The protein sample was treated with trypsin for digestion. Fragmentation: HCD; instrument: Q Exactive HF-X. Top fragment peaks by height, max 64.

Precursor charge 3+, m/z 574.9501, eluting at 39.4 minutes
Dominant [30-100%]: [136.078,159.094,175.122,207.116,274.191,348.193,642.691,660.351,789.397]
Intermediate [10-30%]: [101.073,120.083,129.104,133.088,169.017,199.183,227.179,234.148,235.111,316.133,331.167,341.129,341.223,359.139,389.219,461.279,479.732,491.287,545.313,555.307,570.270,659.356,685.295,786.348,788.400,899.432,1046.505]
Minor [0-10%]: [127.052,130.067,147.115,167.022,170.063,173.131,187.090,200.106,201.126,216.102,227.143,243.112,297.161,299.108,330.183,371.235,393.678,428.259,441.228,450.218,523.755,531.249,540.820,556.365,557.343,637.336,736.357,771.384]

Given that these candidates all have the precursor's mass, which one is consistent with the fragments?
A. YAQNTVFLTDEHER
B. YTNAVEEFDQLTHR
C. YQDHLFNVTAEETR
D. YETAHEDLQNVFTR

Choose A, YAQNTVFLTDEHER. How many b and y ions match? 11 for A, 2 for B, 1 for C and 1 for D.

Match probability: 0.99
Peak labels: y1 at 175.122; y3 at 441.228; y4 at 570.270; y5 at 685.295; y6 at 786.348; y6++ at 393.678; y7 at 899.432; y7++ at 450.218; y8 at 1046.505; y8++ at 523.755; b2 at 235.111; y12-NH3++ at 736.357; y13-H2O++ at 771.384; a2 at 207.116; internal TVFL at 461.279; imm. Q at 101.073; imm. F at 120.083; imm. Y at 136.078
Likely co-fragmented peptide: GDWENGVDVR, 2+, precursor 573.77. Ions: y2 at 274.191; b3 at 359.139; y3 at 389.219; y5 at 545.313; y6 at 659.356; y7 at 788.400